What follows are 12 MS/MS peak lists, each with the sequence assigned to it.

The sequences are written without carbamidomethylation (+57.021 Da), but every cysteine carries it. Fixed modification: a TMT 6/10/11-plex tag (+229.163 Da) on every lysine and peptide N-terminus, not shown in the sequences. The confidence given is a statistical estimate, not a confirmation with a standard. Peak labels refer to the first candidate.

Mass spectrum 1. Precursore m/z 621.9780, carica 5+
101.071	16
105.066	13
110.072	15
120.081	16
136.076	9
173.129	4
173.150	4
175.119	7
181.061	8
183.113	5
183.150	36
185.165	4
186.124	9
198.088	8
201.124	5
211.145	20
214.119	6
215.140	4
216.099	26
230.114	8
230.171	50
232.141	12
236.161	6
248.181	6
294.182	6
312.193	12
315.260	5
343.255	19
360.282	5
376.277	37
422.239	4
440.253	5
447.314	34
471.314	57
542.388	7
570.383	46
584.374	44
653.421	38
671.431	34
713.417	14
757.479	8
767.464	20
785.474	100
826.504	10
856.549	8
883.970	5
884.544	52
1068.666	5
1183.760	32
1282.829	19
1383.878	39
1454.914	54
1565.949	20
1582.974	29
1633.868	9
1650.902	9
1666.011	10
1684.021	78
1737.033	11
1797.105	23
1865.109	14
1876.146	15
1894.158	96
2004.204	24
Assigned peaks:
y1: 376.277
y2: 447.314
y3: 584.374
y4: 713.417
y5: 826.504
y6: 1183.760
y7: 1282.829
y8: 1383.878
y9: 1454.914
y10: 1582.974
y11: 1684.021
y12: 1797.105
y13: 1894.158
b1: 343.255
b2: 471.314
b3: 570.383
b4: 671.431
b5: 785.474
b6: 884.544
y10-NH3: 1565.949
y11-H2O: 1666.011
y13-H2O: 1876.146
y14-H2O: 2004.204
b4-H2O: 653.421
b5-H2O: 767.464
a1: 315.260
a3: 542.388
a5: 757.479
a6: 856.549
internal VT-CO: 173.129
internal VT-H2O: 183.113
internal PL-CO: 183.150
internal NV-CO: 186.124
internal TN-H2O: 198.088
internal VT: 201.124
internal PL: 211.145
internal NV: 214.119
internal LT: 215.140
internal TN: 216.099
internal TQ: 230.114
internal PLT-H2O: 294.182
internal PLT: 312.193
internal QPLT: 440.253
Imm-Q: 101.071
Imm-H: 110.072
intact tag: 230.171
Proposed sequence: LQVTNVLSQPLTQATVKLEHAK (confidence 99%)
Modified residues: only the fixed ones; Monoisotopic mass: 3104.8530 Da; Precursor mass error: +0.2 ppm; Matched intensity: 89%; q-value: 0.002; Measured neutral mass: 3104.854 Da; Order not shown by the fragments: L7-Q9

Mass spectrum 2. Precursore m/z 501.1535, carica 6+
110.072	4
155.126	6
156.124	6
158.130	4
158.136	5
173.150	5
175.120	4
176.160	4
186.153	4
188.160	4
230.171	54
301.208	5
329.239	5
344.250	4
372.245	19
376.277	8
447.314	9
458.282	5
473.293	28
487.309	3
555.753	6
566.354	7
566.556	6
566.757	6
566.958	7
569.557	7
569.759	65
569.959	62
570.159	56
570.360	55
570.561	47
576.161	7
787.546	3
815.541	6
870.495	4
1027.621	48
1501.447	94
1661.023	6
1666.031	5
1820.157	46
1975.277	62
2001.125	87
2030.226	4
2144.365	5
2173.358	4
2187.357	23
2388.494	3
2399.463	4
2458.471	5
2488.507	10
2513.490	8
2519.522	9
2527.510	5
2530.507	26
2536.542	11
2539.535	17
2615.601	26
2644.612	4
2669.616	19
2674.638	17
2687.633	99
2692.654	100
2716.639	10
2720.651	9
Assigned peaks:
y1: 376.277
y2: 447.314
y9: 1975.277
y11: 2187.357
b1: 329.239
b2: 458.282
b3: 815.541
b5: 1027.621
a3: 787.546
prec 2+: 1501.447
intact tag: 230.171
Proposed sequence: VEKPDTKEKKPEAK (confidence 90%)
Modified residues: only the fixed ones; Monoisotopic mass: 3000.8764 Da; Precursor mass error: +0.3 ppm; Matched intensity: 24%; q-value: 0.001; Measured neutral mass: 3000.877 Da; Order not shown by the fragments: P4-D5, T6-E12

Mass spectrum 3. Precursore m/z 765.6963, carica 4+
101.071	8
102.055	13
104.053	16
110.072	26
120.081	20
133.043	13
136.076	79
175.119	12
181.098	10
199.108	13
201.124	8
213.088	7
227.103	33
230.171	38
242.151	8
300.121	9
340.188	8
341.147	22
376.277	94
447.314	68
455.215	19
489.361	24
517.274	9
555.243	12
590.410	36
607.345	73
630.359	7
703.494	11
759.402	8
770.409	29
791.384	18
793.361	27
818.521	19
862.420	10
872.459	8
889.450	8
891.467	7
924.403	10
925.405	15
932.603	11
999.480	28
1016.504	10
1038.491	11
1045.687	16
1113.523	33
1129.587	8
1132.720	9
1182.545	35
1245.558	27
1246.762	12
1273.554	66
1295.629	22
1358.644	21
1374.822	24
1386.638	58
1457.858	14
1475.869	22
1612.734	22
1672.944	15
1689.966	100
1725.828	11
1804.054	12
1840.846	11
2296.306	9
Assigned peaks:
y1: 376.277
y2: 489.361
y3: 590.410
y4: 703.494
y5: 818.521
b4: 932.603
b5: 1045.687
b6: 1132.720
b7: 1246.762
b8: 1374.822
b9: 1475.869
b11: 1689.966
b9-H2O: 1457.858
b11-NH3: 1672.944
internal IPE: 340.188
internal PEN: 341.147
internal DIPE: 455.215
internal PENVD: 555.243
Imm-Q: 101.071
Imm-E: 102.055
Imm-M: 104.053
intact tag: 230.171
Proposed sequence: MKTILSNQTVDIPENVDITLK (confidence 99%)
Modified residues: only the fixed ones; Monoisotopic mass: 3058.7557 Da; Precursor mass error: +0.1 ppm; Matched intensity: 37%; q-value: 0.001; Measured neutral mass: 3058.756 Da; Order not shown by the fragments: M1-I4, V10-D11, I12-V16

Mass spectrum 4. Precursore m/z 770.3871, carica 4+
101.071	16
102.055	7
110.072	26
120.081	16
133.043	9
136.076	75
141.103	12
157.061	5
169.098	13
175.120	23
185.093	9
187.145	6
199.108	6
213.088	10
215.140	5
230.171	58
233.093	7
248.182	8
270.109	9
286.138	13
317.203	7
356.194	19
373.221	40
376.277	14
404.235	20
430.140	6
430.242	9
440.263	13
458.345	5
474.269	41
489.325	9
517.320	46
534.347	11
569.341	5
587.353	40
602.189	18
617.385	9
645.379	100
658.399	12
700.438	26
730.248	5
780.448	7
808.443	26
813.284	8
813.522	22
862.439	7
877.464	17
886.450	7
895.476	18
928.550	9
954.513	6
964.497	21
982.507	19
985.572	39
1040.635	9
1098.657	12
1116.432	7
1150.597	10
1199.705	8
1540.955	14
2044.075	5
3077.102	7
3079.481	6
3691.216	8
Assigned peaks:
y1: 175.120
y3: 373.221
y4: 474.269
y5: 587.353
y6: 700.438
y7: 813.522
y8: 928.550
y9: 985.572
y10: 1098.657
y11: 1199.705
b1: 317.203
b2: 404.235
b3: 517.320
b4: 645.379
b5: 808.443
b6: 895.476
b7: 982.507
b9: 1150.597
y3-NH3: 356.194
y5-H2O: 569.341
b6-H2O: 877.464
b7-H2O: 964.497
a3: 489.325
a4: 617.385
a5: 780.448
a7: 954.513
internal PA-CO: 141.103
internal PA: 169.098
internal SP: 185.093
internal TL-CO: 187.145
internal TP: 199.108
internal PD: 213.088
internal TL: 215.140
internal PDG: 270.109
internal LGD: 286.138
internal PDGC: 430.140
internal PDGCGD: 602.189
Imm-Q: 101.071
Imm-C(cam): 133.043
Imm-Y: 136.076
intact tag: 230.171
Proposed sequence: SSLQYSSPAPDGCGDQTLGDLLLTPTR (confidence 99%)
Modified residues: only the fixed ones; Monoisotopic mass: 3077.5178 Da; Precursor mass error: +0.5 ppm; Matched intensity: 80%; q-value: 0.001; Measured neutral mass: 3077.519 Da; Order not shown by the fragments: P8-A9, P10-Q16, P25-T26

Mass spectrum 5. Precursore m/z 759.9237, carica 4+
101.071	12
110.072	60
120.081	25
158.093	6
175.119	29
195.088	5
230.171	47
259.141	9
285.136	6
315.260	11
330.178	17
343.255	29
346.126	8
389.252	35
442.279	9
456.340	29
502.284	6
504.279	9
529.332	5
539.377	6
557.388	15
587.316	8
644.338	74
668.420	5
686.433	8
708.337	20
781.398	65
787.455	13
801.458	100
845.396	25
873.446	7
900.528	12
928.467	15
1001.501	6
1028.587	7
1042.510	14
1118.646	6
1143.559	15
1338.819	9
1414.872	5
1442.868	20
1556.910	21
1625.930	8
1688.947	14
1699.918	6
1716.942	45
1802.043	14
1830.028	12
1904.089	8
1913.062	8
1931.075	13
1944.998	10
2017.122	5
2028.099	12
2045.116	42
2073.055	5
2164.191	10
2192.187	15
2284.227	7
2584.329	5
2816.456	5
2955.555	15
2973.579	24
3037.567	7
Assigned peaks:
y1: 175.119
y4: 442.279
y8: 873.446
y9: 1001.501
b3: 502.284
b6: 787.455
b9: 1338.819
y1-NH3: 158.093
Imm-Q: 101.071
intact tag: 230.171
Proposed sequence: ANSALTPPKPESGLTLQESNTPGLR (confidence 90%)
Modified residues: only the fixed ones; Monoisotopic mass: 3035.6657 Da; Precursor mass error: -0.0 ppm; Matched intensity: 13%; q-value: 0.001; Measured neutral mass: 3035.666 Da; Order not shown by the fragments: A1-S3, A4-T6, P7-K9, P10-L16, E18-T21, P22-L24

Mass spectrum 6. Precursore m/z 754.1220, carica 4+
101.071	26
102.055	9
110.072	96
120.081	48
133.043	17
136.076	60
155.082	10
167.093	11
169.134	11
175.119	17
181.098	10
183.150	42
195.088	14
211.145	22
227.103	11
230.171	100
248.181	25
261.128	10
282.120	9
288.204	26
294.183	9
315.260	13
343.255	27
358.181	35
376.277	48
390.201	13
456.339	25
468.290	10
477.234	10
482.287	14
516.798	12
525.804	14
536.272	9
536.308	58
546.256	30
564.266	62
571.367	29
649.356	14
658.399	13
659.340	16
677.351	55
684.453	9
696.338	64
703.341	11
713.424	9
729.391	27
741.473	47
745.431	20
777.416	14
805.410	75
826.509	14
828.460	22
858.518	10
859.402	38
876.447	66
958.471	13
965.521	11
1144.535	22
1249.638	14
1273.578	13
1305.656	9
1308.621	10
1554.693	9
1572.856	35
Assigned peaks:
y1: 376.277
y2: 536.308
y3: 696.338
y4: 859.402
y5: 958.471
y7: 1144.535
y8: 1273.578
y11: 1554.693
b1: 390.201
b2: 477.234
b3: 564.266
b4: 677.351
b5: 805.410
b6: 876.447
b3-H2O: 546.256
b4-H2O: 659.340
a3: 536.272
a4: 649.356
a5: 777.416
internal GH-CO: 167.093
internal PI-CO: 183.150
internal GH: 195.088
internal PI: 211.145
internal IM[Oxidation]: 261.128
internal SGH: 282.120
internal PIM[Oxidation]: 358.181
Imm-Q: 101.071
Imm-E: 102.055
Imm-H: 110.072
Imm-C(cam): 133.043
Imm-Y: 136.076
intact tag: 230.171
Proposed sequence: CSSLQAPIM[Oxidation]LLSGHEGEVYCCK (confidence 99%)
Modified residues: oxidation on M9; Monoisotopic mass: 3012.4583 Da; Precursor mass error: +0.2 ppm; Matched intensity: 65%; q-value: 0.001; Measured neutral mass: 3012.459 Da; Order not shown by the fragments: P7-L11, S12-H14, G16-E17

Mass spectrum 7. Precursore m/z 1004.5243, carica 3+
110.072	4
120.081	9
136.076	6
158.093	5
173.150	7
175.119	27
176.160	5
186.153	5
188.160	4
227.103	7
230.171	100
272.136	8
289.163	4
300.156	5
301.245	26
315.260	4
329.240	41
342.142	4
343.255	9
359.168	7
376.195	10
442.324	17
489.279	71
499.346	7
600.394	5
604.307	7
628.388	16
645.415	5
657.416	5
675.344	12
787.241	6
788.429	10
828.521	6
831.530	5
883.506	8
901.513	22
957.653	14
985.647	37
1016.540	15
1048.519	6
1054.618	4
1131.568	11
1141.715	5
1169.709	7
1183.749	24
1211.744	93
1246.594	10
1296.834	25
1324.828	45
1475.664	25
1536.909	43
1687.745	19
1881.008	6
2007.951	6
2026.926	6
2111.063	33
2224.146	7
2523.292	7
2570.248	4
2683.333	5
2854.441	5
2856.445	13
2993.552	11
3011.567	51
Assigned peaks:
y1: 175.119
y2: 289.163
y3: 376.195
y4: 489.279
y5: 604.307
y6: 675.344
y7: 788.429
y8: 901.513
y9: 1016.540
y10: 1131.568
y11: 1246.594
y14: 1475.664
y16: 1687.745
y19: 2026.926
y22: 2570.248
y23: 2683.333
b1: 329.240
b2: 442.324
b3: 499.346
b4: 628.388
b5: 985.647
b7: 1211.744
b8: 1324.828
b10: 1536.909
b14: 1881.008
b16: 2111.063
b17: 2224.146
b20: 2523.292
y1-NH3: 158.093
y2-NH3: 272.136
y3-NH3: 359.168
a1: 301.245
a4: 600.394
a5: 957.653
a7: 1183.749
a8: 1296.834
prec: 3011.567
internal PE: 227.103
internal LGE: 300.156
internal LGEK: 657.416
intact tag: 230.171
Proposed sequence: VLGEKPELPDGGDDDDIIADISNR (confidence 99%)
Modified residues: only the fixed ones; Monoisotopic mass: 3010.5501 Da; Precursor mass error: +0.3 ppm; Matched intensity: 86%; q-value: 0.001; Measured neutral mass: 3010.551 Da; Order not shown by the fragments: P6-E7, P9-D10, G11-D13

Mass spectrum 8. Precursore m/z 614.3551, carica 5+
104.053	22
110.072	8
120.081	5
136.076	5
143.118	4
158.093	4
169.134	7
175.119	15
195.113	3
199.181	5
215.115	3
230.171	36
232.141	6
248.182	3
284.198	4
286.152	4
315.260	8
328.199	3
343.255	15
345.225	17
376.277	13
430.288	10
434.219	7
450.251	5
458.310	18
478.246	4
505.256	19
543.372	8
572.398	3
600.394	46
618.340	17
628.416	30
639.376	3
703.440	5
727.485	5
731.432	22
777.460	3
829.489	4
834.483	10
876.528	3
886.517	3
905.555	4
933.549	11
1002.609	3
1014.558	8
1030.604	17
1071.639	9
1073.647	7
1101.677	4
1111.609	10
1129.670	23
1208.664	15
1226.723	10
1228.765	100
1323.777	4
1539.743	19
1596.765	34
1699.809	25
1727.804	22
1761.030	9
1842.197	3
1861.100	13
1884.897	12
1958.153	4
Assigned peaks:
y1: 175.119
y3: 434.219
y4: 505.256
y5: 618.340
y8: 1014.558
y9: 1111.609
y10: 1208.664
b1: 343.255
b2: 430.288
b3: 543.372
b4: 600.394
b5: 731.432
b13: 1761.030
y1-NH3: 158.093
y2-NH3: 286.152
a1: 315.260
a4: 572.398
a5: 703.440
internal PPPW: 478.246
internal PNAHK: 777.460
internal PNAHKV: 876.528
Imm-M: 104.053
Imm-H: 110.072
intact tag: 230.171
Proposed sequence: ISLGMPVGPNAHKVPPPWLIAMQR (confidence 99%)
Modified residues: only the fixed ones; Monoisotopic mass: 3066.7393 Da; Precursor mass error: -0.1 ppm; Matched intensity: 39%; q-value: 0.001; Measured neutral mass: 3066.739 Da; Order not shown by the fragments: P6-K13, P17-L19, M22-Q23

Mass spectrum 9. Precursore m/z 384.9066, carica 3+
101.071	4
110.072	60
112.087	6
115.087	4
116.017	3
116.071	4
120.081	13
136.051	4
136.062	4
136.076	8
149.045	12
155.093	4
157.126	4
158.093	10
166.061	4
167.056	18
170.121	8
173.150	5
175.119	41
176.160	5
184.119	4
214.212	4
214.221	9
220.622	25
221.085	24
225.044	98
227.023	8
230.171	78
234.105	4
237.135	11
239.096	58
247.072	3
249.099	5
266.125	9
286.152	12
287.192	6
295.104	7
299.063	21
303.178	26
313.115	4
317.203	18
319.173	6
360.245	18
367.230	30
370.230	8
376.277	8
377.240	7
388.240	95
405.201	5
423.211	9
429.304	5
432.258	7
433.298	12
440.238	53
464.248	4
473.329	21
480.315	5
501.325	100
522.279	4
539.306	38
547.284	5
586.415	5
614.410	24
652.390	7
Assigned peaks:
y1: 175.119
y2: 303.178
y3: 440.238
y3 2+: 220.622
y4: 539.306
y5: 652.390
b1: 317.203
b2: 388.240
b3: 501.325
b4: 614.410
y1-NH3: 158.093
y2-NH3: 286.152
y3-NH3: 423.211
y4-NH3: 522.279
b2-H2O: 370.230
a2: 360.245
a3: 473.329
a4: 586.415
internal VH: 237.135
internal HQ: 266.125
Imm-Q: 101.071
Imm-H: 110.072
Imm-R-NH3: 112.087
intact tag: 230.171
Proposed sequence: SALIVHQR (confidence 99%)
Modified residues: only the fixed ones; Monoisotopic mass: 1151.6978 Da; Precursor mass error: +0.2 ppm; Matched intensity: 60%; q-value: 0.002; Measured neutral mass: 1151.698 Da; Order not shown by the fragments: none

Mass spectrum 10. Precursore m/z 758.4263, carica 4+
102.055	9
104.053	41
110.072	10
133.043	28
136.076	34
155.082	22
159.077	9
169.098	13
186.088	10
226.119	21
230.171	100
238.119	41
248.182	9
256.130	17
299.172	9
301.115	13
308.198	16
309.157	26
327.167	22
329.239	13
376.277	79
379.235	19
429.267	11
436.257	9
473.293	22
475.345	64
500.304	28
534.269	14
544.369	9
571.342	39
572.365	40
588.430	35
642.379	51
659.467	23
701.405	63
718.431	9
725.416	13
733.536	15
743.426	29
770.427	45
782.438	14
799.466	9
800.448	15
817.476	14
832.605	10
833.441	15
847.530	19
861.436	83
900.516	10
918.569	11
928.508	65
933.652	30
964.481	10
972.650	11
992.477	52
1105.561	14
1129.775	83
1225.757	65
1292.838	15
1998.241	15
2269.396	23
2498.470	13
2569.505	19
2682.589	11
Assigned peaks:
y1: 376.277
y2: 475.345
y3: 588.430
y4: 659.467
y6: 847.530
y7: 918.569
y10: 1225.757
b3: 429.267
b4: 500.304
b5: 571.342
b6: 642.379
b7: 743.426
b8: 800.448
b9: 928.508
b7-H2O: 725.416
b8-H2O: 782.438
a9: 900.516
internal PAG: 226.119
internal PGT-H2O: 238.119
internal PGT: 256.130
internal PPL: 308.198
internal PGTA: 327.167
internal APPL: 379.235
internal PPLAG: 436.257
Imm-M: 104.053
intact tag: 230.171
Proposed sequence: GAAAAATGQPGTAPAGTPGAPPLAGMAIVK (confidence 90%)
Modified residues: only the fixed ones; Monoisotopic mass: 3029.6738 Da; Precursor mass error: +0.8 ppm; Matched intensity: 50%; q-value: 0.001; Measured neutral mass: 3029.676 Da; Order not shown by the fragments: G1-A3, P10-A20, P21-L23, G25-M26

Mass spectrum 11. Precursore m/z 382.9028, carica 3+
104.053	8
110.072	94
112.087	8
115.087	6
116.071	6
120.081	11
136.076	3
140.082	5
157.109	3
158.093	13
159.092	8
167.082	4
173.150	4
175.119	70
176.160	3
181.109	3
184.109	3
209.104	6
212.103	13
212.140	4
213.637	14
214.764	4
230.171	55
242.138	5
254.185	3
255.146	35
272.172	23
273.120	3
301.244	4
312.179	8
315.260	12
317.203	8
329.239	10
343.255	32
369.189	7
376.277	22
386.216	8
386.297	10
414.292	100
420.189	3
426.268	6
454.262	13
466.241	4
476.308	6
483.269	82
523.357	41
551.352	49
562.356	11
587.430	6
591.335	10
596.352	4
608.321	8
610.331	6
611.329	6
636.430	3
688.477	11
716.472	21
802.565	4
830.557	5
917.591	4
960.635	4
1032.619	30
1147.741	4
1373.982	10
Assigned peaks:
y1: 175.119
y2: 272.172
y3: 386.216
y4: 483.269
y4 2+: 242.138
y5: 596.352
b1: 343.255
b2: 414.292
b3: 551.352
y1-H2O: 157.109
y1-NH3: 158.093
y2-NH3: 255.146
y3-NH3: 369.189
y4-NH3: 466.241
a1: 315.260
a2: 386.297
a3: 523.357
internal AH-CO: 181.109
internal PN-CO: 184.109
internal AH: 209.104
internal PN: 212.103
Imm-H: 110.072
Imm-R-NH3: 112.087
intact tag: 230.171
Proposed sequence: IAHIPNPR (confidence 99%)
Modified residues: only the fixed ones; Monoisotopic mass: 1145.6872 Da; Precursor mass error: -0.6 ppm; Matched intensity: 69%; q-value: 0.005; Measured neutral mass: 1145.687 Da; Order not shown by the fragments: none

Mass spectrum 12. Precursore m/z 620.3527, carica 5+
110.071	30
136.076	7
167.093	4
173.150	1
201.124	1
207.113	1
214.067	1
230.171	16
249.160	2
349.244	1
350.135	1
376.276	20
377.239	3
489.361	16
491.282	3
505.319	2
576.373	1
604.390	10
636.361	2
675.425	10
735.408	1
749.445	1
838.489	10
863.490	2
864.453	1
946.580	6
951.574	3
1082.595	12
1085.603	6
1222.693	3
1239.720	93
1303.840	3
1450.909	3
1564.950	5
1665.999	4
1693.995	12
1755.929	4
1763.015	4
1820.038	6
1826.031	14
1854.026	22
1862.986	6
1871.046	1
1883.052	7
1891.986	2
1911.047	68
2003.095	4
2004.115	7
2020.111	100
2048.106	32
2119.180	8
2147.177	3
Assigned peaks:
y1: 376.276
y2: 489.361
y3: 604.390
y4: 675.425
y5: 838.489
y6: 951.574
b4: 946.580
b5: 1303.840
b6: 1450.909
b7: 1564.950
b8: 1693.995
b9: 1854.026
b10: 1911.047
b11: 2048.106
b12: 2147.177
a8: 1665.999
a9: 1826.031
a10: 1883.052
a11: 2020.111
a12: 2119.180
internal YAD: 350.135
Imm-H: 110.071
Imm-Y: 136.076
intact tag: 230.171
Proposed sequence: MLKDKFNECGHVLYADIK (confidence 99%)
Modified residues: only the fixed ones; Monoisotopic mass: 3096.7276 Da; Precursor mass error: -0.1 ppm; Matched intensity: 70%; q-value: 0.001; Measured neutral mass: 3096.727 Da; Order not shown by the fragments: M1-D4

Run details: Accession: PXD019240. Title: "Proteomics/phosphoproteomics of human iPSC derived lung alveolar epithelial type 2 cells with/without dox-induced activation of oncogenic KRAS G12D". Species of origin: Homo sapiens. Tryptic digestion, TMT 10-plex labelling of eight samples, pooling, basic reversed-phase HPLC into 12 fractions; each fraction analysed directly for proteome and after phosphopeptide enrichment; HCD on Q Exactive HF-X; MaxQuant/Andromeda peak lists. The peptides come from proteins digested with trypsin. Spectra were acquired on Q Exactive HF-X. Note that fragments of known charge are reported as if singly charged.